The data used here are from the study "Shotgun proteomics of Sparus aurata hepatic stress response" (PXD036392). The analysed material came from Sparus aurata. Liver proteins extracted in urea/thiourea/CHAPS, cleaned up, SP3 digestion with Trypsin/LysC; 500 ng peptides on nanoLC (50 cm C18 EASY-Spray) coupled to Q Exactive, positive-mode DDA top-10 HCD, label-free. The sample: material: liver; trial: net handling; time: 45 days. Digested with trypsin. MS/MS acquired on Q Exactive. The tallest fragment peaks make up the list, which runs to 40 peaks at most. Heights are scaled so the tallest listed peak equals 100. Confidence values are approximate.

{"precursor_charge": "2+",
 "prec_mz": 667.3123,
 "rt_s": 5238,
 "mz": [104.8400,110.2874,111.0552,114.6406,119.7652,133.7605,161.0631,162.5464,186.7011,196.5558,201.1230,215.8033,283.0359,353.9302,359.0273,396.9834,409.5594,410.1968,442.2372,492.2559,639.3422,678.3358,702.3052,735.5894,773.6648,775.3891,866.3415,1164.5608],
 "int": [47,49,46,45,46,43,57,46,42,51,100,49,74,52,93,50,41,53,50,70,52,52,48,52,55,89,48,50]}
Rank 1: DINTDPWPGYR
Conf.: 0.90
Modified residues: none | Chemical formula: C60H84N16O19 | Precursor neutral mass: 1332.610 Da
Fragment matches:
201.12 → a2
492.26 → y4
678.34 → y5
775.39 → y6